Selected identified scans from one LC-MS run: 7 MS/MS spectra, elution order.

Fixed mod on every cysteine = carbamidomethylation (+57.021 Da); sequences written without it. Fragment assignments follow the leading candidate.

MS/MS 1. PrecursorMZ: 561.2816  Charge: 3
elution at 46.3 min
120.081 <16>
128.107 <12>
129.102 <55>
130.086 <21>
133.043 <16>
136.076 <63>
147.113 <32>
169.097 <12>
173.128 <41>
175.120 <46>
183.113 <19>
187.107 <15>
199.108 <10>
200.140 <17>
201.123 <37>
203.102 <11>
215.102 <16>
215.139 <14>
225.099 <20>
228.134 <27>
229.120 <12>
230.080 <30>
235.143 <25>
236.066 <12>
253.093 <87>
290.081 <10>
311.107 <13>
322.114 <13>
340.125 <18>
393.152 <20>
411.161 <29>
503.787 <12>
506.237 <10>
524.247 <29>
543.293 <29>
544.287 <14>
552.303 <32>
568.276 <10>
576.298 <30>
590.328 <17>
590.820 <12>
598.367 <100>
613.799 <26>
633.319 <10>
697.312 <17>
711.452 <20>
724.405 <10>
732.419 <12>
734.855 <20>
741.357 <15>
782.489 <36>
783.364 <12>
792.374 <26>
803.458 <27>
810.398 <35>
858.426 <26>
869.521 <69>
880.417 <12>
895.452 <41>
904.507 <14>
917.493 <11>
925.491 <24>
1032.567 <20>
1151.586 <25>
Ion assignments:
175.120 y1 +R
724.405 y6
613.799 y10 2+
229.120 b2 +LD
201.123 a2
136.076 imm(Y)
Call: LDNIYDSHHEAVLR
Probability: 0.90
Modified residues: none
Error: +0.6 ppm
Intensity explained: 12%
Bond coverage: 4 of 13
Residues the ladder does not order: L1-D2, N3-I4, Y5-H8, H9-L13
Probable second peptide in the scan: DHSAIPVINR (2+, m/z 561.31): b2 253.093, b3 340.125, b4 411.161, b5 524.247, y5 598.367, y6 711.452, y7 782.489, y8 869.521

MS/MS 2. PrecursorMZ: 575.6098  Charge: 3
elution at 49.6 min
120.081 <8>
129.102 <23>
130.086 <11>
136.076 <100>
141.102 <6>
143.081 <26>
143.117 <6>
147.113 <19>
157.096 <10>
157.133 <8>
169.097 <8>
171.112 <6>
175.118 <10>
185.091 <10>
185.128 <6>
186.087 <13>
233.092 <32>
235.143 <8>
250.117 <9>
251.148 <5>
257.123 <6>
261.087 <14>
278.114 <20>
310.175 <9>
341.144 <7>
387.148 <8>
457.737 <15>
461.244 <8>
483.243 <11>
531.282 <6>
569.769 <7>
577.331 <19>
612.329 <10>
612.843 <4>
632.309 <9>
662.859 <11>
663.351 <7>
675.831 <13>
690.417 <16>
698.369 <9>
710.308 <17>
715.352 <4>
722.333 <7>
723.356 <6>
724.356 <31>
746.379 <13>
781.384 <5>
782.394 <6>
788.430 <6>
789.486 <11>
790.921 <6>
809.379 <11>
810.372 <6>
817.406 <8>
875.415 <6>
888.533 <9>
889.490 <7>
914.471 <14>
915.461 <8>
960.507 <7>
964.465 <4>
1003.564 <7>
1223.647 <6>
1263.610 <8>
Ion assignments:
147.113 y1 +K
310.175 y2 +Y
788.430 y6
889.490 y7 +T
960.507 y8 +A
531.282 y9 2+ +T
1263.610 y11 +SD
632.309 y11 2+
675.831 y12 2+ +S
724.356 y13 2+ +P
483.243 y13 3+
781.384 y14 2+ +N
278.114 b2 +YN
129.102 y1-H2O
130.086 y1-NH3
715.352 y13-H2O 2+
261.087 b2-NH3
250.117 a2
387.148 PSSD internal
136.076 imm(Y)
Call: YNPSSDTATHVELYK
Probability: 0.99
Modified residues: none
Error: +1.3 ppm
Intensity explained: 43%
Bond coverage: 10 of 14
Residues the ladder does not order: S5-D6, H10-L13

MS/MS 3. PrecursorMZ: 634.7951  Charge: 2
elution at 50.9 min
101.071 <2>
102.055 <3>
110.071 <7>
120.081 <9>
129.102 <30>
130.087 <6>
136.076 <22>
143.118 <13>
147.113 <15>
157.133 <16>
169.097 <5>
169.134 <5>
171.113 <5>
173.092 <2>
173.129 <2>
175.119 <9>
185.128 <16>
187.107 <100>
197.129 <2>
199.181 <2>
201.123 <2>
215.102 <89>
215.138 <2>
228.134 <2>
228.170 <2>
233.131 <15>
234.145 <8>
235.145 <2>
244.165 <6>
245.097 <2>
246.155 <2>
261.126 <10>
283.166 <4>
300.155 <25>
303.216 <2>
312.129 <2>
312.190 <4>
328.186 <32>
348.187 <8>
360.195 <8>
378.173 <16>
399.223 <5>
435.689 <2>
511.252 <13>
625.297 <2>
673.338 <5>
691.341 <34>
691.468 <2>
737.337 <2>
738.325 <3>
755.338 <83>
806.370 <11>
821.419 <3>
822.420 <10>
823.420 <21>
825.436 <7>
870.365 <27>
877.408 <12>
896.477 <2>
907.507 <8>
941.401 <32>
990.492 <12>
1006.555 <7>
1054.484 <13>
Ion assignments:
147.113 y1 +K
234.145 y2 +S
348.187 y3 +N
511.252 y4 +Y
755.338 y6 +PM(+15.99)
378.173 y6 2+
870.365 y7 +D
435.689 y7 2+
941.401 y8 +A
1054.484 y9 +L
215.102 b2 +DV
328.186 b3 +L
399.223 b4 +A
129.102 y1-H2O
130.087 y1-NH3
691.341 y6-CH4SO
806.370 y7-CH4SO
877.408 y8-CH4SO
990.492 y9-CH4SO
187.107 a2
157.133 LA-CO internal
185.128 LA internal
245.097 PM(+15.99) internal
300.155 LAD internal
136.076 imm(Y)
Call: DVLADPM(+15.99)YNSK
Probability: 0.99
Modified residues: oxidation on M7
Error: +0.2 ppm
Intensity explained: 76%
Bond coverage: 8 of 10
Residues the ladder does not order: D1-V2, P6-M7

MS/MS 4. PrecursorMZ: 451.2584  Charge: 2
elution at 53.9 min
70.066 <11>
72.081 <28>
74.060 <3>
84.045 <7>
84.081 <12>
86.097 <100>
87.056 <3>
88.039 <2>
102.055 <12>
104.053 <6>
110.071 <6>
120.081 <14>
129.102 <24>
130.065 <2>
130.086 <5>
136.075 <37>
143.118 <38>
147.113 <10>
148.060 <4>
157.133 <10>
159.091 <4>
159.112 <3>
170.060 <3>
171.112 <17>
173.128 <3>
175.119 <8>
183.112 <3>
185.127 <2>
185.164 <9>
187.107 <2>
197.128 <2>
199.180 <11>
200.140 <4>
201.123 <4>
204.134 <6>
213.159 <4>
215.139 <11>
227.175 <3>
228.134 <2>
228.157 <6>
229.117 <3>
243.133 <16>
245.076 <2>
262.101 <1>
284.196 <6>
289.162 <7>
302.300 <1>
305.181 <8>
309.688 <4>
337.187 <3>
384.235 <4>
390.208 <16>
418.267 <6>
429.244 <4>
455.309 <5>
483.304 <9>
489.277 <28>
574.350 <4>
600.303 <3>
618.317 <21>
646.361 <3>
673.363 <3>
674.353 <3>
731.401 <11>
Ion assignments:
175.119 y1 +R
289.162 y3 +GG
390.208 y4 +T
489.277 y5 +V
618.317 y6 +E
731.401 y7 +L
171.112 b2 +GI
284.196 b3 +L
600.303 y6-H2O
143.118 a2
173.128 VT-CO internal
183.112 VT-H2O internal
199.180 IL-CO internal
201.123 VT internal
215.139 LE-CO internal
227.175 IL internal
229.117 EV internal
243.133 LE internal
72.081 imm(V)
74.060 imm(T)
84.045 imm(E-H2O)
86.097 imm(L/I)
102.055 imm(E)
Call: GILEVTGGR
Probability: 0.99
Modified residues: none
Error: -0.7 ppm
Intensity explained: 58%
Bond coverage: 6 of 8
Residues the ladder does not order: G1-I2

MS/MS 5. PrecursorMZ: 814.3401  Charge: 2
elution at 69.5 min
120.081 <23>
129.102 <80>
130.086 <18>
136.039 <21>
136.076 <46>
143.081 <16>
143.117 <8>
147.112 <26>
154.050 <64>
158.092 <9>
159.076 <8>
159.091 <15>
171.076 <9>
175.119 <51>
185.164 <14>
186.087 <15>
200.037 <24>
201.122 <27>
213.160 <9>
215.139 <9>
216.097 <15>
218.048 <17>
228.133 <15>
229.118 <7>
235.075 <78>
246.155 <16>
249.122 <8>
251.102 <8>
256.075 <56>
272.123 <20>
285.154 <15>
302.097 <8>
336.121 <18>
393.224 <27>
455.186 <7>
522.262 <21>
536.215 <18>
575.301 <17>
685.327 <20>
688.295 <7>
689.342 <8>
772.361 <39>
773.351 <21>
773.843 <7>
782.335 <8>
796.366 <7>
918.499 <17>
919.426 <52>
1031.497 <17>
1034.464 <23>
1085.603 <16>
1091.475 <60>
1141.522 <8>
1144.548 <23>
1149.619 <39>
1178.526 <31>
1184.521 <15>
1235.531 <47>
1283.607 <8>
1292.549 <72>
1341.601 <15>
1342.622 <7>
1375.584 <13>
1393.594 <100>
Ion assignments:
175.119 y1 +R
246.155 y2 +A
393.224 y3 +F
522.262 y4 +E
685.327 y5 +Y
772.361 y6 +S
919.426 y7 +F
1034.464 y8 +D
1091.475 y9 +G
1235.531 y11 +GS
1292.549 y12 +G
1393.594 y13 +T
235.075 b2 +SM(+15.99)
336.121 b3 +T
158.092 y1-NH3
1375.584 y13-H2O
688.295 y13-H2O 2+
171.076 b2-CH4SO
272.123 b3-CH4SO
782.335 precursor-CH4SO 2+
159.076 TG internal
216.097 TGG internal
251.102 SY internal
120.081 imm(F)
136.076 imm(Y)
Call: SM(+15.99)TGGSGDFSYEFAR
Probability: 0.99
Modified residues: oxidation on M2
Error: +2.2 ppm
Intensity explained: 51%
Bond coverage: 12 of 14
Residues the ladder does not order: S1-M2, G5-S6

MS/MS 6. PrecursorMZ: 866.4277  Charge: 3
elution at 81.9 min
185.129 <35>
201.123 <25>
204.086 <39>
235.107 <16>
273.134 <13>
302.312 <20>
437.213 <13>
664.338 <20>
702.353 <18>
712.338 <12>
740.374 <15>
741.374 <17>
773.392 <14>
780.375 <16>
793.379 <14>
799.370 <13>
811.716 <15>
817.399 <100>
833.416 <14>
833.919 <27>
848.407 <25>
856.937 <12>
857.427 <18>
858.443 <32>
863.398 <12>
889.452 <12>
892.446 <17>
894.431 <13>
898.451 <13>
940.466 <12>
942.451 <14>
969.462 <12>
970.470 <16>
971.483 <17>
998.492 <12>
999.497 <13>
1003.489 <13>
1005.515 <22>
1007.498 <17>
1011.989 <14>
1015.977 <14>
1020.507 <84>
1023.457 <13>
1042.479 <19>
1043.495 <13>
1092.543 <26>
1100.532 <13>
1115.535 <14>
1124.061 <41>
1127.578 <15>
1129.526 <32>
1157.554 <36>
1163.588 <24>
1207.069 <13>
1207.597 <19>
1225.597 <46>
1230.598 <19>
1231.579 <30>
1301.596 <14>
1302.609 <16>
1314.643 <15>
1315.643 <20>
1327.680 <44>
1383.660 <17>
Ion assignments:
889.452 y8
1003.489 y9 +N
1327.680 y12 +PNL
664.338 y12 2+
1020.507 y18 2+
1100.532 y19 2+ +C
1157.554 y21 2+ +GG
1207.069 y22 2+ +V
185.129 b2 +IA
1011.989 y18-NH3 2+
Call: IAVGGCPNNCVKPNLNDMGIIGQR
Probability: 0.90
Modified residues: only the fixed ones
Error: -2.3 ppm
Intensity explained: 21%
Bond coverage: 7 of 23
Residues the ladder does not order: I1-A2, P7-K12, P13-L15, D17-R24

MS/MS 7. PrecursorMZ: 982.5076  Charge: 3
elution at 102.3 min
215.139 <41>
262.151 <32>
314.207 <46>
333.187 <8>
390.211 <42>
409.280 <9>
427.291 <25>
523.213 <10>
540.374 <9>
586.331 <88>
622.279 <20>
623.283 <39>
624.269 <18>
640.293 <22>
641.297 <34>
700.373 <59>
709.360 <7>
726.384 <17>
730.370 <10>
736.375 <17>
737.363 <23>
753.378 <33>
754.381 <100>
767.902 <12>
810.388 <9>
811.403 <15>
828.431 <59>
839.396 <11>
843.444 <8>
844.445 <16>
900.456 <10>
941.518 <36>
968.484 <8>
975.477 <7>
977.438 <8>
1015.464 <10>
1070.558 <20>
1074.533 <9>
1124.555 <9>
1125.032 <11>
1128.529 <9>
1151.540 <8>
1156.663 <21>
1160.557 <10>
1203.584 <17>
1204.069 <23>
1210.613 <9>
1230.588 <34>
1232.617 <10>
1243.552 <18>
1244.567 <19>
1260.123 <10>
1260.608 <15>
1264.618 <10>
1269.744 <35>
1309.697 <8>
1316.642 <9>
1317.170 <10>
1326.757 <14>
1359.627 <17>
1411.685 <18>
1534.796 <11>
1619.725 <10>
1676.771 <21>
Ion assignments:
262.151 y2 +SR
333.187 y3 +A
390.211 y4 +G
586.331 y6 +PV
700.373 y7 +N
828.431 y8 +Q
941.518 y9 +I
1070.558 y10 +E
1230.588 y11 +C
1359.627 y12 +E
1619.725 y14 +PY
810.388 y14 2+
1676.771 y15 +G
1203.584 y22 2+
1260.123 y23 2+ +L
1316.642 y24 2+ +L
215.139 b2 +TL
314.207 b3 +V
427.291 b4 +L
540.374 b5 +L
1156.663 b11
1269.744 b12 +I
1326.757 b13 +G
811.403 y8-NH3
1151.540 y21-NH3 2+
409.280 b4-H2O
Call: TLVLLSATKNDIGPYECEIQNPVGASR
Probability: 0.99
Modified residues: only the fixed ones
Error: +1.5 ppm
Intensity explained: 52%
Bond coverage: 17 of 26
Organism: Homo sapiens
Residues the ladder does not order: T1-L2, S6-D11, P14-Y15, P22-V23, S26-R27

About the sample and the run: The proteins were cleaved with trypsin.